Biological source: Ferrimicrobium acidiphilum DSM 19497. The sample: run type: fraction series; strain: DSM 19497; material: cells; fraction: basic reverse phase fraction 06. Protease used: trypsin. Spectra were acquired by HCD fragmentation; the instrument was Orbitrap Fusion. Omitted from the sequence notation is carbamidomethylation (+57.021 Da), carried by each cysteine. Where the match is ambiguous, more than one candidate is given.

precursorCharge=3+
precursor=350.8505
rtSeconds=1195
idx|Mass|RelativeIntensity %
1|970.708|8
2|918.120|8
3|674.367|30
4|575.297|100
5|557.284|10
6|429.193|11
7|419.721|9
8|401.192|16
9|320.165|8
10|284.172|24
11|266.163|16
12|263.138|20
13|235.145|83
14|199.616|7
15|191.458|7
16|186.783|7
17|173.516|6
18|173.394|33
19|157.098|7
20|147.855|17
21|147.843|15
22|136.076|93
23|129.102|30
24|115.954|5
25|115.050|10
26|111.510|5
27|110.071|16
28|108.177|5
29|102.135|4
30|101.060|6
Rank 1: GGVYVGAYHK, 0.90
Modified residues: none | Calculated mass: 1049.5294 Da | Explained intensity: 70% | Backbone bonds with an ion: 4 of 9 | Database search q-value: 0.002 | Source protein: Leucine-specific-binding protein (livK, A0A0D8FQH3) | Observed mass: 1049.530 Da | Order taken from the database: V3-Y4, G6-Y8, H9-K10
Marked peaks:
mz,ion
110.071,imm. H
115.050,b2
129.102,y1-H2O
136.076,imm. Y
157.098,int(GV)
235.145,int(VY-CO)
263.138,int(VY)
266.163,y2-H2O
284.172,y2
575.297,y5
674.367,y6